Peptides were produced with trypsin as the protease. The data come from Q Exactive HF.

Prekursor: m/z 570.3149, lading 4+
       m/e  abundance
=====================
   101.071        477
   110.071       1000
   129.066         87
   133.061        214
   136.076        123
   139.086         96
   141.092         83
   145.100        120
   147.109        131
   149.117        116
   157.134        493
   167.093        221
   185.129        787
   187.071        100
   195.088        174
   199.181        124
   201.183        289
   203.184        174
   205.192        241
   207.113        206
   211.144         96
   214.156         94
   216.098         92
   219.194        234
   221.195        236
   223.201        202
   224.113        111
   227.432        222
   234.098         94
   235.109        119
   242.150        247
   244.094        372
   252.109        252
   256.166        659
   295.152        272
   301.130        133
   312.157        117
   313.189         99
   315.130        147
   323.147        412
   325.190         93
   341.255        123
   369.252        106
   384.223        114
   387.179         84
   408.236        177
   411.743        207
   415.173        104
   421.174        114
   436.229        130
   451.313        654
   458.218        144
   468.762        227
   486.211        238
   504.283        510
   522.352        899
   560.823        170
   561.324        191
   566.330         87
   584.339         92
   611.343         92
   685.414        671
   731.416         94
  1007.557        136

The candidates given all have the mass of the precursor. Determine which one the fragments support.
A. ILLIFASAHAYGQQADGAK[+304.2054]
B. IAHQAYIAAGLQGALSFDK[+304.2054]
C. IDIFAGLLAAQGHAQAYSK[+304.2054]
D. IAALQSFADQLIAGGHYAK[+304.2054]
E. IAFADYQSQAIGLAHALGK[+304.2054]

IAALQSFADQLIAGGHYAK[+304.2054], option D. Per candidate, the matched b and y ions number 2 for A, 2 for B, 1 for C, 13 for D and 2 for E.

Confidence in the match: almost certain, 99%
Peak assignments: 110.07 is imm(H); 522.35 is y2; 185.13 is b2; 685.41 is y3; 256.17 is b3; 451.31 is y1; 504.28 is y7++; 157.13 is a2; 101.07 is imm(Q); 323.15 is int(AGGH); 244.09 is int(DQ); 252.11 is int(GGH); 242.15 is int(LQ); 468.76 is y6++; 167.09 is int(GH-CO); 411.74 is y4++; 207.11 is int(SF-CO); 561.32 is y8++ isotope; 195.09 is int(GH); 560.82 is y8++; 315.13 is int(ADQ); 1007.56 is y7; 301.13 is int(HY); 136.08 is imm(Y); 341.26 is a4; 235.11 is int(SF); 384.22 is int(AALQ); 421.17 is int(SFAD); 369.25 is b4; 415.17 is int(GGHY); 187.07 is int(AD); 313.19 is int(ALQ); 214.16 is int(LQ-CO); 731.42 is b7; 216.10 is int(QS); 584.34 is b6; 129.07 is int(AG); 566.33 is b6-H2O